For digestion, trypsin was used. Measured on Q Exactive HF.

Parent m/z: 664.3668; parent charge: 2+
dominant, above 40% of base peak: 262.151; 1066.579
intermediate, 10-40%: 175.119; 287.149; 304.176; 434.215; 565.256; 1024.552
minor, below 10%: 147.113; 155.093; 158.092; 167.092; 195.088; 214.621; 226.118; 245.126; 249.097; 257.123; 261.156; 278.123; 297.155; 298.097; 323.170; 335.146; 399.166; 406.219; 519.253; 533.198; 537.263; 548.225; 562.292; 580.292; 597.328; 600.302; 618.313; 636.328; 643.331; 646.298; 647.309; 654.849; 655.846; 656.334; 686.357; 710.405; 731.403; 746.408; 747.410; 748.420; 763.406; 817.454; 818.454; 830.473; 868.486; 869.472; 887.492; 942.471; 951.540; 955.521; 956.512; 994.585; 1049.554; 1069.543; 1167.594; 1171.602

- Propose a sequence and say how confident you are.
  FRHGVIVAADSR
Confidence in the match: 99%
Alternatives: none in contention

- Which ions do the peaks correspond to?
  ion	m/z
y2	262.151
b10	1066.579
y10	1024.552
b2-17	287.149
y1	175.119
b2	304.176
y2-17	245.126
y9	887.492
y7	731.403
y1-17	158.092
y6	618.313
b5-17	580.292
precursor-17^2	655.846
y8	830.473
y6-18	600.302
b5	597.328
b10-17	1049.554
internal HG	195.088
b6	710.405
b9	951.540
y5	519.253
internal HG-28	167.092